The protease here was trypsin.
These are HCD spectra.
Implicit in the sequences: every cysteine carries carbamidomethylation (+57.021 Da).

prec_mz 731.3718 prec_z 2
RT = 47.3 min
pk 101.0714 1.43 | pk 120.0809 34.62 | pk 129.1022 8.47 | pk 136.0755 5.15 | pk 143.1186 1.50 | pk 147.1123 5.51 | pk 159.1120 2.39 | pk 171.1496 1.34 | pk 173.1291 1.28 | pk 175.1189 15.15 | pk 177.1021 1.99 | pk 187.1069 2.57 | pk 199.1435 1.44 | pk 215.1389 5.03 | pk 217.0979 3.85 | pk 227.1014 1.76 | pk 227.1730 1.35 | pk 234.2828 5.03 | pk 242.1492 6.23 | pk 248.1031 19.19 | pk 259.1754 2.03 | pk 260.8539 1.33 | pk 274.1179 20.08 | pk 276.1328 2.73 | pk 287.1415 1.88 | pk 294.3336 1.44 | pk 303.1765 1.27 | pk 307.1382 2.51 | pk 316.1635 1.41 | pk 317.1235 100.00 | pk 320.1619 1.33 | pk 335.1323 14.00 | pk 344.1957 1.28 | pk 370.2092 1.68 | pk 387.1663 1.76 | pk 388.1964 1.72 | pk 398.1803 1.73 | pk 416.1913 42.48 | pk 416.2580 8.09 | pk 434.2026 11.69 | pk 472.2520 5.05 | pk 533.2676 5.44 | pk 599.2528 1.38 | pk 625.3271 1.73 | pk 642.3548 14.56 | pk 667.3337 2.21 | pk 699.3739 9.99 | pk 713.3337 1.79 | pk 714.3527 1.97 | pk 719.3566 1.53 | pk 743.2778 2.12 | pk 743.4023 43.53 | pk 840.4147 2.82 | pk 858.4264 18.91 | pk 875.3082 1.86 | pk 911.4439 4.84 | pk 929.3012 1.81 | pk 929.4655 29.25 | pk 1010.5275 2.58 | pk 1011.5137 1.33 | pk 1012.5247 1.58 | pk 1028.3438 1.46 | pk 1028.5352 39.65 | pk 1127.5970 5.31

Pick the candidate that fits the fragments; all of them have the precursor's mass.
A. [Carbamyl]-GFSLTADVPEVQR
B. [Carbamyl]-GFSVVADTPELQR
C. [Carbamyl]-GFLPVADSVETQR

It's B: [Carbamyl]-GFSVVADTPELQR.

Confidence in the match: 99%
Identified fragments: 101.07 imm. Q; 120.08 imm. F; 159.11 int SV-CO; 171.15 int VV-CO; 175.12 y1; 187.11 int SV; 199.14 int VV; 227.10 int PE; 242.15 int LQ; 248.10 b2; 303.18 y2; 307.14 a3; 317.12 b3-H2O; 335.13 b3; 416.19 b4-H2O; 416.26 y3; 434.20 b4; 533.27 b5; 625.33 y5-NH3; 642.35 y5; 743.40 y6; 840.41 y7-H2O; 858.43 y7; 911.44 y8-H2O; 929.47 y8; 1010.53 y9-H2O; 1011.51 y9-NH3; 1012.52 y9-NH3 iso1; 1028.54 y9; 1127.60 y10